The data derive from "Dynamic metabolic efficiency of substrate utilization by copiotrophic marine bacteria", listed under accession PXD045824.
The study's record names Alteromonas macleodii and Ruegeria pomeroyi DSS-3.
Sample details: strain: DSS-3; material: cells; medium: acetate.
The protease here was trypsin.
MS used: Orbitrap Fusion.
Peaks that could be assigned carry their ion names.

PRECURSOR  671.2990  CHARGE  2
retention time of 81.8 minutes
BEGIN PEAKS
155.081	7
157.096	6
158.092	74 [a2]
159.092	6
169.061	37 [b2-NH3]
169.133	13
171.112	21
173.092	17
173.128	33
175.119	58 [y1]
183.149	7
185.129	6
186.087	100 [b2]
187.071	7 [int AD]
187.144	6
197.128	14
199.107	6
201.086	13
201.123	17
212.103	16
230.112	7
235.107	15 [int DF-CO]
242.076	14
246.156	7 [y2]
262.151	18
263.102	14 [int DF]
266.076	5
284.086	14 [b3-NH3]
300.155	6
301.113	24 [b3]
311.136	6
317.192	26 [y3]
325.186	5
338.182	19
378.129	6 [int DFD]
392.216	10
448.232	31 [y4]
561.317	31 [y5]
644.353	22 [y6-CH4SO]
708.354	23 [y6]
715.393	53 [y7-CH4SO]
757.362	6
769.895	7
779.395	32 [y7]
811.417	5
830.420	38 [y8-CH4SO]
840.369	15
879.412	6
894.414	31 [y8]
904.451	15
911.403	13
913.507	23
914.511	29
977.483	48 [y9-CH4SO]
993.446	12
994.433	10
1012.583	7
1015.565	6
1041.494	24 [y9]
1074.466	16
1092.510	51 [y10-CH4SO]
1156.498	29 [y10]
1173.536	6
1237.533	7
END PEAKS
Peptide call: NADFDAM(+15.99)LMAAR
Match confidence: 99%
Elemental formula: C55H88N16O19S2
Monoisotopic mass: 1340.5853 Da
Precursor mass error: -1.4 ppm
Share of listed intensity explained: 63%
Bonds covered: 10 of 11
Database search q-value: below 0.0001
Protein match: Peptide/nickel/opine uptake family ABC transporter, periplasmic substrate-binding protein (SPO2995, Q5LP55)
Taxon: Ruegeria pomeroyi
Order not fixed by the main ion series: N1-A2